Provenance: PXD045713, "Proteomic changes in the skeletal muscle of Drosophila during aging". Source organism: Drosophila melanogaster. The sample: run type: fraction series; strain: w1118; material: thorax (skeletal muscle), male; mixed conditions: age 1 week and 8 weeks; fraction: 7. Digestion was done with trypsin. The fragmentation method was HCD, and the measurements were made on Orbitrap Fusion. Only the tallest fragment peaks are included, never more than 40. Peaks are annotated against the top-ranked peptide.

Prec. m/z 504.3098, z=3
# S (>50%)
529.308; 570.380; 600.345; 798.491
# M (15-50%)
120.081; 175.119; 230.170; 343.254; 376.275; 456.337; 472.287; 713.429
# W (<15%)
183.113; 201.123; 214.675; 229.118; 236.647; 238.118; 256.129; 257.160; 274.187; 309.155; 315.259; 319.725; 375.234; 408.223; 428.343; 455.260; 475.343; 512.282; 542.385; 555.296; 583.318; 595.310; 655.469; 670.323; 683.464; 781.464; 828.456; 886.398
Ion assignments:
- y1 +R, 175.119
- y2 +V, 274.187
- y3 +T, 375.234
- y4 +P, 472.287
- y4++, 236.647
- y5 +G, 529.308
- y6 +A, 600.345
- y7 +I, 713.429
- y8 +D, 828.456
- b1 +[+229.1629]-L, 343.254
- b2 +I, 456.337
- b3 +N, 570.380
- b4 +I, 683.464
- b5 +D, 798.491
- y2-NH3, 257.160
- y4-NH3, 455.260
- y5-NH3, 512.282
- y6-NH3, 583.318
- b5-NH3, 781.464
- a1, 315.259
- a2, 428.343
- a3, 542.385
- a4, 655.469
- int(TV-H2O), 183.113
- int(TV), 201.123
- int(ID), 229.118
- int(GPT-H2O), 238.118
- int(GPT), 256.129
- tag ion, 230.170
Peptide candidates: {"[+229.1629]-LINIDIAGPTVR": 0.99}
Precursor mass error: -0.4 ppm
Cleavages seen: 11 of 11
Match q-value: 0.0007
Source protein: Probable serine hydrolase (kraken, O18391)
Location: 158-169
Precursor neutral mass: 1509.908 Da
Residues the ladder does not order: none